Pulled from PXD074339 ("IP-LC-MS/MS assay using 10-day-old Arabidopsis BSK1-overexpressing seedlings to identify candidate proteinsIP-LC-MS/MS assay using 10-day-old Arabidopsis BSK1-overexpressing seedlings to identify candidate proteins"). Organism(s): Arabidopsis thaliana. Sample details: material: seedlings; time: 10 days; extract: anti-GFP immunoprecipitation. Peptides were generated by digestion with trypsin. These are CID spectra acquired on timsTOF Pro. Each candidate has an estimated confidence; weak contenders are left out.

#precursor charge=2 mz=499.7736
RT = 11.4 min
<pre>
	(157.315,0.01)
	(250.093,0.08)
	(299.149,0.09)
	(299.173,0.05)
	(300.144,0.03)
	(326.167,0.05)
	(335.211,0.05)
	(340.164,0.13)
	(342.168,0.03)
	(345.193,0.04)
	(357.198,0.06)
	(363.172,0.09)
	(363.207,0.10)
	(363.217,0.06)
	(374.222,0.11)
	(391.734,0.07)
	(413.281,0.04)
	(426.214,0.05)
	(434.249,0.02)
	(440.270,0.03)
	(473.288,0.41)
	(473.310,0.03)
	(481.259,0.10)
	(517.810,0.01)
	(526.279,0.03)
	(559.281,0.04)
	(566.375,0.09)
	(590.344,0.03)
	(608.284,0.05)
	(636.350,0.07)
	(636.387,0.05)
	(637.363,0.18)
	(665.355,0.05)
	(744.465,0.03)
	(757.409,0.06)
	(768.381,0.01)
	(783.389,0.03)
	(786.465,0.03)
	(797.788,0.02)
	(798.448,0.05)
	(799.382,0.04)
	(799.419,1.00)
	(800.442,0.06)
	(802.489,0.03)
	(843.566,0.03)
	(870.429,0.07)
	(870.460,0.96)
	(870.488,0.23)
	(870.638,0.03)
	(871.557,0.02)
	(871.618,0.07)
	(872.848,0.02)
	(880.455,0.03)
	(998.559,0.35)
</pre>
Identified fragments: y3 +QAR at 374.222; y4 +V at 473.288; y5 +Y at 636.350; y6 +Y at 799.419; y7 +A at 870.460; b3 +KAY at 363.207; b4 +Y at 526.279; b3-H2O at 345.193; a3 at 335.211; precursor at 998.559; int VQA at 299.173
Top candidate: KAYYVQAR 99%
PTMs: none
Chemical formula: C46H71N13O12
Error: -1.9 ppm
Share of listed intensity explained: 58%
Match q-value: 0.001
From protein: (thale cress) hypothetical protein (At4g39150, A0A384LIF6)
Protein positions: 24-31
Order not fixed by the main ion series: Q6-R8